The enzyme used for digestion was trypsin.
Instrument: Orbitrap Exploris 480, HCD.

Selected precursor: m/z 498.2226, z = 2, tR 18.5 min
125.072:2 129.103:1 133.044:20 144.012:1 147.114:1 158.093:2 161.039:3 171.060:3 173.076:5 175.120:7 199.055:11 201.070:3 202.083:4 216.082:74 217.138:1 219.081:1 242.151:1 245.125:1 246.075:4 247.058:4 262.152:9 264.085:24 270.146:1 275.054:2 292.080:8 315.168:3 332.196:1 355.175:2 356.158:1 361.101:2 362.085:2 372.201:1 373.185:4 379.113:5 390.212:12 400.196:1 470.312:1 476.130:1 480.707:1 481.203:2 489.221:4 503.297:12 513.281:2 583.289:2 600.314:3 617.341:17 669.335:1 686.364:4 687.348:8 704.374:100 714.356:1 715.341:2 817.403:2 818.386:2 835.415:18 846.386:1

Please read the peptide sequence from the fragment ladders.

The 2+ precursor ion, m/z 498.2226, has neutral mass 994.431 Da.

y series, C-terminal end first, starting from the mass of water plus a proton (19.018):
y1 175.120: +156.102 = R
y2 262.152: +87.032 = S
y3 390.212: +128.060 = Q
y4 503.297: +113.085 = L/I
y5 617.341: +114.044 = N
y6 704.374: +87.033 = S
y7 835.415: +131.041 = M
The gap from the last y ion to the whole peptide (MH+) is 160.02, which corresponds to C(+57.02)

b ions read from the N-terminal end; the starting point is a proton (1.007):
b2 292.080: +291.073 = maybe C(+57.02) + M; order not shown
b3 379.113: +87.033 = S

It matches C[Carbamidomethyl]MSNLQSR, which is 994.432 Da by calculation. Note that the steps do not separate L from I.

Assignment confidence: 99%
Fragment matches:
- 704.374: y6
- 264.085: a2
- 133.044: a1
- 835.415: y7
- 617.341: y5
- 503.297: y4
- 390.212: y3
- 262.152: y2
- 687.348: y6-NH3
- 292.080: b2
- 175.120: y1
- 379.113: b3
- 489.221: precursor-H2O^2
- 686.364: y6-H2O
- 202.083: internal SN
- 373.185: y3-NH3
- 201.070: internal MS-H2O
- 600.314: y5-NH3
- 315.168: internal SNL
- 818.386: y7-NH3
- 158.093: y1-NH3
- 361.101: b3-H2O
- 817.403: y7-H2O
- 245.125: y2-NH3
- 242.151: internal LQ
- 372.201: y3-H2O
- 476.130: b4-NH3
- 219.081: internal MS